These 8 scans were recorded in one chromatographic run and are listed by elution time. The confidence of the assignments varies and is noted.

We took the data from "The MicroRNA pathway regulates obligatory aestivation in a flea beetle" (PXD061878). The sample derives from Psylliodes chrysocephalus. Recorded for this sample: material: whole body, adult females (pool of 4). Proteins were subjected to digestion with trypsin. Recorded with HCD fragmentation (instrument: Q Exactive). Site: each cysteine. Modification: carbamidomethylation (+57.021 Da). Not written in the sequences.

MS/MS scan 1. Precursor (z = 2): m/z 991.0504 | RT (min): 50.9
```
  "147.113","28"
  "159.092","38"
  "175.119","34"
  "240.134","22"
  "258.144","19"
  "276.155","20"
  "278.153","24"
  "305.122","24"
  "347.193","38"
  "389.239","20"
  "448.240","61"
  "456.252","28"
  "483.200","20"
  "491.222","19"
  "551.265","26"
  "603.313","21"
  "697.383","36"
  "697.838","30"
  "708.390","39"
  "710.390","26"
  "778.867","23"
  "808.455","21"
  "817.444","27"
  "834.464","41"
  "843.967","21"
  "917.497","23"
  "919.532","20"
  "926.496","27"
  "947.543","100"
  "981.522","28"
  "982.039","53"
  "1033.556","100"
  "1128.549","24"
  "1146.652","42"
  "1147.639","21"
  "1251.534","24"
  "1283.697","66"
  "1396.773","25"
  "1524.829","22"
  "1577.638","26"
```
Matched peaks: 147.11: y(1) +K, 276.16: y(2) +E, 347.19: y(3) +A, 448.24: y(4) +T, 708.39: y(6) +FI, 1033.56: y(9) +PLD, 1283.70: y(11) +HL, 1396.77: y(12) +I, 1524.83: y(13) +Q, 926.50: y(16)^2 +NNV, 456.25: b(4), 834.46: b(7) +QIH, 947.54: b(8) +L, 710.39: b(12)^2, 917.50: b(16)^2, 258.14: y(2)-H2O, 808.46: b(14)-H2O^2, 843.97: b(15)-H2O^2, 982.04: p-NH3^2
Putative peptide: KNNVQIHLPLDFITAEK via the M+1 peak (99%)
Formula: C90H146N24O26 | Source protein: Phosphoglycerate kinase (PSYICH_LOCUS11783, A0A9P0D9P9)

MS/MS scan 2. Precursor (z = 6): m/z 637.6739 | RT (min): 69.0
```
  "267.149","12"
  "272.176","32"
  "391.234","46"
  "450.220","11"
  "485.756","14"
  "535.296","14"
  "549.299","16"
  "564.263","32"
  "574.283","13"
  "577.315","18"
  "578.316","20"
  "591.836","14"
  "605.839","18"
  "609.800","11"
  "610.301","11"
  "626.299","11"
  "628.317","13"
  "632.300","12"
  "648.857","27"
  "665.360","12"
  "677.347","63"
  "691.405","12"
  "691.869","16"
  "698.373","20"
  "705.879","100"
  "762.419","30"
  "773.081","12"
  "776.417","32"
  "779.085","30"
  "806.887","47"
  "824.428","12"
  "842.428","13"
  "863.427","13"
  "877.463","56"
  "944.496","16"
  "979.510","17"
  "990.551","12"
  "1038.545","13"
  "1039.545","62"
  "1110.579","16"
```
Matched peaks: 450.22: y(4), 564.26: y(5) +N, 677.35: y(6) +L, 776.42: y(7) +V, 877.46: y(8) +T, 990.55: y(9) +I, 485.76: b(9)^2, 535.30: b(10)^2 +V, 591.84: b(11)^2 +L, 648.86: b(12)^2 +N, 705.88: b(13)^2 +N, 762.42: b(14)^2 +L
Putative peptide: AELPSHVVHVLNNLPTSVHPMSQLSAAITVLNSESK via the M+1 peak (90%)
Formula: C167H275N47O53S | Source protein: Citrate synthase (PSYICH_LOCUS8557, A0A9P0CYN4)

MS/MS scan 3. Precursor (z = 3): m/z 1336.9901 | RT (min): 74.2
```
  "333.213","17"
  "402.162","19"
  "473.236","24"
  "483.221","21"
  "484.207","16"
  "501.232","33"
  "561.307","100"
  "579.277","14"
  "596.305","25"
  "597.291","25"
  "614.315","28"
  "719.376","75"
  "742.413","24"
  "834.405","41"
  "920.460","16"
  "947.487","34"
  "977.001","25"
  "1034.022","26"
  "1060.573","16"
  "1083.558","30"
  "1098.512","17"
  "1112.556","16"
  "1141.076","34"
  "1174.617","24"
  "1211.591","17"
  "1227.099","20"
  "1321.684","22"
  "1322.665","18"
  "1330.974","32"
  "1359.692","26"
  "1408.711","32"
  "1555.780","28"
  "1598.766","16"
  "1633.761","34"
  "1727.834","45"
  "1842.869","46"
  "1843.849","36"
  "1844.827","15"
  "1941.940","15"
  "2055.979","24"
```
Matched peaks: 333.21: y(3) +SVK, 561.31: y(5) +PM, 719.38: y(7) +GT, 834.41: y(8) +D, 947.49: y(9) +L, 1060.57: y(10) +L, 1174.62: y(11) +N, 1321.68: y(12) +F, 1408.71: y(13) +S, 1555.78: y(14) +F, 1727.83: y(16) +GD, 1842.87: y(17) +D, 1941.94: y(18) +V, 2055.98: y(19) +N, 402.16: b(4), 501.23: b(5) +V, 614.32: b(6) +L, 742.41: b(7) +K, 1112.56: b(11), 1598.77: b(15), 920.46: b(17)^2 +QL, 977.00: b(18)^2 +L, 1034.02: b(19)^2 +N, 1083.56: b(20)^2 +V, 1141.08: b(21)^2 +D, 1227.10: b(23)^2 +GD, 483.22: b(5)-H2O, 484.21: b(5)-NH3, 596.31: b(6)-H2O, 597.29: b(6)-NH3, 473.24: a(5), 1330.97: p-NH3^3
Putative peptide: TENGVLKPGTDKENDQLLNVDGDFSFNLLDGTPMSVK via the M+1 peak (99%)
Formula: C173H275N45O62S | Source protein: Uncharacterized protein (PSYICH_LOCUS6101, A0A9P0CME9)

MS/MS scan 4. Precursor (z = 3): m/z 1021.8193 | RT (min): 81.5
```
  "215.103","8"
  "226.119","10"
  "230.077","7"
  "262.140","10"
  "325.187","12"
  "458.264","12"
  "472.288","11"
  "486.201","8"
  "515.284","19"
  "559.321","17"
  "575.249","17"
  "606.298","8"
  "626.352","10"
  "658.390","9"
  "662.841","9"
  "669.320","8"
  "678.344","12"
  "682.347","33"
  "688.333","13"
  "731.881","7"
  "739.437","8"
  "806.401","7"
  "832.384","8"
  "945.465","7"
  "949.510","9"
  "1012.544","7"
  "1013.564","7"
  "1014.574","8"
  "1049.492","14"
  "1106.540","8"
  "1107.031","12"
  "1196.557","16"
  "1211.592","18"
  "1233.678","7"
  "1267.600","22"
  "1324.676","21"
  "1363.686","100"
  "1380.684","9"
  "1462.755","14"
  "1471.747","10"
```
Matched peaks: 262.14: y(2) +DK, 458.26: y(4) +PV, 515.28: y(5) +G, 678.34: y(6) +Y, 806.40: y(7) +Q, 1049.49: y(9) +NE, 1196.56: y(10) +F, 1267.60: y(11) +A, 1380.68: y(12) +L, 1106.54: y(19)^2, 215.10: b(2) +DV, 575.25: b(6), 688.33: b(7) +L, 486.20: b(5)-H2O, 325.19: int(PQV), 669.32: int(PQVTNE)
Putative peptide: DVMSAALYPQVTNEYLAFNEQYGPVDK via the M+1 peak (90%); or DVMSAALYPQVTN(+0.98)EYLAFNEQYGPVDK (5%)
Formula: C138H204N32O45S | Source protein: Pyruvate carboxylase (PSYICH_LOCUS11609, A0A9P0CYZ9)

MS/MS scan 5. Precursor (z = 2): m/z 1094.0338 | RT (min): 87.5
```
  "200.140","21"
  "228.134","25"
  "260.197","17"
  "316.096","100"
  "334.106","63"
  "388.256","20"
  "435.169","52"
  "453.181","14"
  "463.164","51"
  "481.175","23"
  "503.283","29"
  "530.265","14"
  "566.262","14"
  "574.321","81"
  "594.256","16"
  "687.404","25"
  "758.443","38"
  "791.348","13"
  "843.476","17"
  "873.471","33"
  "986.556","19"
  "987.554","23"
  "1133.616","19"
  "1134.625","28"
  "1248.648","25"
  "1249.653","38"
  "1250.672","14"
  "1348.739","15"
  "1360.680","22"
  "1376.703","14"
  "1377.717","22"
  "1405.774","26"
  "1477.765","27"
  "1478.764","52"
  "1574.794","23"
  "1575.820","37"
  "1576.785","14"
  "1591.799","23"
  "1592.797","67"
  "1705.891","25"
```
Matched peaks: 260.20: y(2) +LK, 388.26: y(3) +Q, 503.28: y(4) +D, 574.32: y(5) +A, 687.40: y(6) +I, 758.44: y(7) +A, 873.47: y(8) +D, 986.56: y(9) +L, 1133.62: y(10) +F, 1248.65: y(11) +D, 1376.70: y(12) +Q, 1477.77: y(13) +T, 1591.80: y(14) +N, 334.11: b(3) +EGM(+15.99), 481.18: b(4) +F, 594.26: b(5) +L, 1574.79: y(14)-NH3, 316.10: b(3)-H2O, 463.16: b(4)-H2O, 530.27: b(5)-CH4SO, 791.35: b(7)-H2O, 453.18: a(4), 566.26: a(5), 200.14: int(LN-CO), 228.13: int(LN), 987.55: y(9)+i, 1134.63: y(10)+i, 1249.65: y(11)+i, 1377.72: y(12)+i, 1478.76: y(13)+i, 1592.80: y(14)+i
Putative peptide: EGM(+15.99)FLNTQDFLDAIADQLK via the M+2 peak (99%)
Formula: C96H149N23O33S | Source protein: Isocitrate dehydrogenase [NADP] (PSYICH_LOCUS5210, A0A9P0CM69)

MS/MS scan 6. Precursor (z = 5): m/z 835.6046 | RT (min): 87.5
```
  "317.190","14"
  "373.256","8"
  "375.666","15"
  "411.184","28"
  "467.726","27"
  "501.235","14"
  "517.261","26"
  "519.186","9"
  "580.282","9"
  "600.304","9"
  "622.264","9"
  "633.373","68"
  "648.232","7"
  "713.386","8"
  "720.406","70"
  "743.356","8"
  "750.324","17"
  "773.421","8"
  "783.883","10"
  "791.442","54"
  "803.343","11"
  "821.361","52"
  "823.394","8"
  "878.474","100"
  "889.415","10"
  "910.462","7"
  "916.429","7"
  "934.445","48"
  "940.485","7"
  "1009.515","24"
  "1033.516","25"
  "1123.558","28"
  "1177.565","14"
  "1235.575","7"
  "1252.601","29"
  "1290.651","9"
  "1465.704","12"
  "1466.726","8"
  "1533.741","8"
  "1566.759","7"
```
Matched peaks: 373.26: y(3) +VVR, 633.37: y(5) +PY, 317.19: y(5)^2, 720.41: y(6) +S, 791.44: y(7) +A, 878.47: y(8) +S, 1009.52: y(9) +M, 1123.56: y(10) +N, 1252.60: y(11) +E, 1465.70: y(14) +GGV, 1566.76: y(15) +T, 783.88: y(15)^2, 940.49: y(18)^2 +ISL, 622.26: b(6), 750.32: b(7) +Q, 821.36: b(8) +A, 934.45: b(9) +I, 1033.52: b(10) +V, 1177.57: b(12) +SG, 1290.65: b(13) +L, 1533.74: b(15) +QD, 1235.58: y(11)-NH3, 916.43: b(9)-H2O
Putative peptide: LCGSGFQAIVSGLQDIETGCAEISLTGGVENMSASPYVVR via the M+1 peak (90%)
Formula: C177H286N48O62S3 | Source protein: Mitochondrial 3-ketoacyl-coa thiolase (PSYICH_LOCUS5255, A0A9P0CS18)

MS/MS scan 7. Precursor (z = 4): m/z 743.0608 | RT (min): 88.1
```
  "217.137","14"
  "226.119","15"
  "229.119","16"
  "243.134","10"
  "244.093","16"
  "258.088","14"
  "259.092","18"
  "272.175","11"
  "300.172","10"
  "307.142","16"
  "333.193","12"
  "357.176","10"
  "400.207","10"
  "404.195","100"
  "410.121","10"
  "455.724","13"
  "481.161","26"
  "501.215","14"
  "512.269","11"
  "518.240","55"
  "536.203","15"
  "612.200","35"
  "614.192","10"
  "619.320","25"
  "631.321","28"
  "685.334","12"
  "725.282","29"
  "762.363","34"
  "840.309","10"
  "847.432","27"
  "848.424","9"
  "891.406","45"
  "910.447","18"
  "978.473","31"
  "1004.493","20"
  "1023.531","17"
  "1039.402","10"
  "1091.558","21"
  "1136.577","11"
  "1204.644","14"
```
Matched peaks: 307.14: y(2) +CK, 404.20: y(3) +P, 518.24: y(4) +N, 631.32: y(5) +L, 762.36: y(6) +M, 891.41: y(7) +E, 1004.49: y(8) +L, 410.12: b(3) +M(+15.99)MM, 481.16: b(4) +A, 612.20: b(5) +M, 725.28: b(6) +I, 840.31: b(7) +D, 1039.40: b(9) +QA, 501.22: y(4)-NH3, 229.12: int(ID), 243.13: int(LE), 244.09: int(DQ), 258.09: int(PC), 259.09: int(EE), 357.18: int(IDQ)
Putative peptide: M(+15.99)MMAMIDQACSSTVEEMLEMLNPCK via the M+3 peak (40%); or MMM(+15.99)AMIDQACSSTVEEMLEMLNPCK via the M+3 peak (25%); or MM(+15.99)MAMIDQACSSTVEEMLEMLNPCK via the M+3 peak (25%)
Source protein: Uncharacterized protein (PSYICH_LOCUS2983, A0A9P0CMK9)

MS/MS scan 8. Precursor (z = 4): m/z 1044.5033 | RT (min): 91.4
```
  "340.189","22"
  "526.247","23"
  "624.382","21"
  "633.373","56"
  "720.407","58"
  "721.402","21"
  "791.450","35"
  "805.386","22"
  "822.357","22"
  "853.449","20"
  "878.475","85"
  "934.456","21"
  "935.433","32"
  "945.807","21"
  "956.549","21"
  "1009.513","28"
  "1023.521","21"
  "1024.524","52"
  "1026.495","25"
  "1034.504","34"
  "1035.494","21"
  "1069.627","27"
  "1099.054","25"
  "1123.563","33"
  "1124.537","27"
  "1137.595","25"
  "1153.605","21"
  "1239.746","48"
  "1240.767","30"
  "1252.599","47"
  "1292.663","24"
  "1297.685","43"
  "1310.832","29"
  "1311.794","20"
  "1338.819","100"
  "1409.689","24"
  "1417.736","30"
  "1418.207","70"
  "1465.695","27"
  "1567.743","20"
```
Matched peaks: 633.37: y(5), 720.41: y(6) +S, 791.45: y(7) +A, 878.48: y(8) +S, 1009.51: y(9) +M, 1123.56: y(10) +N, 1252.60: y(11) +E, 1465.70: y(14) +GGV, 822.36: b(8), 935.43: b(9) +I, 1034.50: b(10) +V
Putative peptide: LCGSGFQ(+0.98)AIVSGLQDIETGCAEISLTGGVENMSASPYVVR via the M+1 peak (85%)
Formula: C177H285N47O63S3 | Source protein: Mitochondrial 3-ketoacyl-coa thiolase (PSYICH_LOCUS5255, A0A9P0CS18)